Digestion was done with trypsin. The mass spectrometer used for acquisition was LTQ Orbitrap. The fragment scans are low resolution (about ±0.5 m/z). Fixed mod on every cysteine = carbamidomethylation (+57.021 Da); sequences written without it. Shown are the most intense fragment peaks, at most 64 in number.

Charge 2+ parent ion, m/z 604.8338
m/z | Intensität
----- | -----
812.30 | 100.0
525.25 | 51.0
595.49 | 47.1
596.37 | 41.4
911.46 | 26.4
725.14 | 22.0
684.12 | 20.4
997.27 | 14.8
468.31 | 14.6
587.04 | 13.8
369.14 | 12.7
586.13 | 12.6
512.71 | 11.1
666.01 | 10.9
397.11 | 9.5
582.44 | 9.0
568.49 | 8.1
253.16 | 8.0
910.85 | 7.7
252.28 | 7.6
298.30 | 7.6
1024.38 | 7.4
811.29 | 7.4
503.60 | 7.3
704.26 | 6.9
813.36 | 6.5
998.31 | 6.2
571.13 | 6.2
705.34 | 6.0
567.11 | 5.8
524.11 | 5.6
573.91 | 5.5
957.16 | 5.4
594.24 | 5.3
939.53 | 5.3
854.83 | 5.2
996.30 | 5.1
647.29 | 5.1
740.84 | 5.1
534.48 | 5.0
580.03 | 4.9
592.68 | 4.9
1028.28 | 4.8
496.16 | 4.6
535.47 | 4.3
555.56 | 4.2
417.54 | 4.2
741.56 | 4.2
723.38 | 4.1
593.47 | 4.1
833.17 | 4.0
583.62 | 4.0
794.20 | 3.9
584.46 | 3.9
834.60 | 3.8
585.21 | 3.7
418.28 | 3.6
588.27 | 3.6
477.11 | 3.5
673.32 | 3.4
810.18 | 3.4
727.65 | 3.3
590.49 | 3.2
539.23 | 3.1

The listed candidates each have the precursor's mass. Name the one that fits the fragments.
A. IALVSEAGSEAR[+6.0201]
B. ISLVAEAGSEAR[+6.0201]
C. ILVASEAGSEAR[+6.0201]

A: IALVSEAGSEAR[+6.0201]. b and y ion matches: 15 for A, 10 for B and 12 for C.

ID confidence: near certain, 99%
Peak identities: y2 at 252.28, b3 at 298.30, a4 at 369.14, b4 at 397.11, y4 at 468.31, y10^2 at 512.71, y5 at 525.25, precursor-H2O^2 at 595.49, b7 at 684.12, b8-H2O at 723.38, y7 at 725.14, b8 at 741.56, y8 at 812.30, y8+i at 813.36, y9 at 911.46, b10-H2O at 939.53, y10 at 1024.38